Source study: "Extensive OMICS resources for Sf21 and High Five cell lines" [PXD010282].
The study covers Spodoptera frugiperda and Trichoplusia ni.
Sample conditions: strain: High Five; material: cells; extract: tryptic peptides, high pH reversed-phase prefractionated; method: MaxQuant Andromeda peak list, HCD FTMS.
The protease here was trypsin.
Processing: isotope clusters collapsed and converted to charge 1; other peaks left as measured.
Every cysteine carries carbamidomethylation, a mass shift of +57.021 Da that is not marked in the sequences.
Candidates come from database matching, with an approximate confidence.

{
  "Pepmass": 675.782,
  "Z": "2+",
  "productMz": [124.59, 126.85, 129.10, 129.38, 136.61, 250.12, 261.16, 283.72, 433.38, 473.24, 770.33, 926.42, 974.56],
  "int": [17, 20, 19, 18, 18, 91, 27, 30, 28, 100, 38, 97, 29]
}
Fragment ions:
mz,ion
129.10,y1-18
250.12,a2
261.16,y2
473.24,y4
770.33,y6
926.42,y8
Best hit: NYM[+15.9949]GVCHPDNK
Match probability: 90%
Mods: oxidation on M3
Formula: C55H83N17O19S2
Matched intensity: 70%
Cleavages seen: 4 of 10
Source protein: Lon protease homolog, mitochondrial (LOC113493795, A0A7E5VH18)
Protein positions: 825-835
Measured neutral mass: 1349.549 Da